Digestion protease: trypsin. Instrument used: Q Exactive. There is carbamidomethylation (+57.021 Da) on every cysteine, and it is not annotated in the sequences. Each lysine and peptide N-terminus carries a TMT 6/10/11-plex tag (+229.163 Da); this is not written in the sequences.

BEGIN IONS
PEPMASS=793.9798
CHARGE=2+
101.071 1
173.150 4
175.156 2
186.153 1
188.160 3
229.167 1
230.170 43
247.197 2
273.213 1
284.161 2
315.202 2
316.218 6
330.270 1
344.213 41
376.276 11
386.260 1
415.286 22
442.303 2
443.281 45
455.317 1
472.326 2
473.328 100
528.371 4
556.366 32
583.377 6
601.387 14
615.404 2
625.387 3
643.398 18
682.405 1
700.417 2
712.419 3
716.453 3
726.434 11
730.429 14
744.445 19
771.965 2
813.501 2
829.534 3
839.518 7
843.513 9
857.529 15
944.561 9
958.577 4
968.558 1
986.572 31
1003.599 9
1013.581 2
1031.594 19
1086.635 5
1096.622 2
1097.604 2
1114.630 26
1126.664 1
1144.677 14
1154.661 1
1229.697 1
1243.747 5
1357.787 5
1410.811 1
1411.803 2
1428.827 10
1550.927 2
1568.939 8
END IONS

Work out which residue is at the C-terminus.
That is lysine (K).

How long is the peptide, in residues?
10 amino acid residues.

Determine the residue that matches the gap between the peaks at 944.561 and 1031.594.
The residue mass of serine (S) is 87.032, which matches the gap of 87.033.

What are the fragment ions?
y2 (473.328) | b2 (443.281) | tag ion (230.170) | b1 (344.213) | b3 (556.366) | b7 (986.572) | b8 (1114.630) | a2 (415.286) | y7 (1031.594) | b5 (744.445) | b4 (643.398) | b6 (857.529) | y8 (1144.677) | y4 (730.429) | y3 (601.387) | y1 (376.276) | b5-H2O (726.434) | y5 (843.513) | y6 (944.561) | b6-H2O (839.518) | y3-H2O (583.377) | a1 (316.218) | a8 (1086.635) | y9 (1243.747) | a3 (528.371) | a7 (958.577) | a5 (716.453) | b4-H2O (625.387) | y4-H2O (712.419) | a6 (829.534) | y7-H2O (1013.581) | b8-NH3 (1097.604) | b8-H2O (1096.622) | a4 (615.404) | imm. Q (101.071) | y2-H2O (455.317) | b7-H2O (968.558) | y8-H2O (1126.664)

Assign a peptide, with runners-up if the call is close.
NVLSTLEQPK (99%)

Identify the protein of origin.
Large ribosomal subunit protein uL4 (rplD, P61058), residues 141 to 150.

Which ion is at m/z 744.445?
The m/z 744.445 peak is b5, meaning the first 5 residues (NVLST), charge 1+.

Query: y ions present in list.
y1, y2, y3, y4, y5, y6, y7, y8 and y9.